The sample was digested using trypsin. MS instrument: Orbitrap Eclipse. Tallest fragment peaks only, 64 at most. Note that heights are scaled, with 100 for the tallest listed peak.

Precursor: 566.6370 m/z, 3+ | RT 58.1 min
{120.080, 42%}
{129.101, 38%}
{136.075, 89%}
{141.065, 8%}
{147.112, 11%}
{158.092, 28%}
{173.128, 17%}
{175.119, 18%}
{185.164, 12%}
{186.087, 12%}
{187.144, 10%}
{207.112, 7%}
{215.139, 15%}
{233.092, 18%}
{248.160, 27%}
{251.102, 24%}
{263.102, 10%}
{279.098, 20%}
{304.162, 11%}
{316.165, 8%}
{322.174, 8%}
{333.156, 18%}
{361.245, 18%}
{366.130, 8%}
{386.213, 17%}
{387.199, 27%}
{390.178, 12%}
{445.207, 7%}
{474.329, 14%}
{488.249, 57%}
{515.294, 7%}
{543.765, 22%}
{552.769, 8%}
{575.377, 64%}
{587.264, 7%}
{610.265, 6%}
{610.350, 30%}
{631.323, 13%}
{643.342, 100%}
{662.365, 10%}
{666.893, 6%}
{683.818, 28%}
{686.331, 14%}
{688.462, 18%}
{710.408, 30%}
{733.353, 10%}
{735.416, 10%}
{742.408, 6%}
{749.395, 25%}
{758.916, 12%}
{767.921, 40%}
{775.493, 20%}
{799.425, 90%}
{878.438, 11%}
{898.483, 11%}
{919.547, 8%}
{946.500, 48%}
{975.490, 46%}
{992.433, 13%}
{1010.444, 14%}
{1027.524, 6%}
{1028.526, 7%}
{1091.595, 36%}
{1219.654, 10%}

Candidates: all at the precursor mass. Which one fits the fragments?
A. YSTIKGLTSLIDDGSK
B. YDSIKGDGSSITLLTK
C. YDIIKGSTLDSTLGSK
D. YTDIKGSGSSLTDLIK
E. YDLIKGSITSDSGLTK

Choose B, YDSIKGDGSSITLLTK.

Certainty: 0.99
Assigned peaks:
imm Y 136.075
y5 575.377
y15²⁺ 767.921
y1-H2O 129.101
y11 1091.595
y12²⁺ 610.350
y14²⁺ 710.408
y2 248.160
a2 251.102
b2 279.098
y7 775.493
y3 361.245
y6 688.462
y4 474.329
b10 1010.444
b10-H2O 992.433
y15-H2O²⁺ 758.916
b5²⁺ 304.162
y1 147.112
y9 919.547
b3 366.130
y13²⁺ 666.893
Probably co-isolated: LVM[Oxidation]RDPAVFDEPESFKPDR, 4+, precursor 566.78. Ions: y1 175.119, y3 387.199, y4 515.294, b5 631.323, y5 662.365, y6 749.395, y7 878.438, b8 898.483, y8 975.490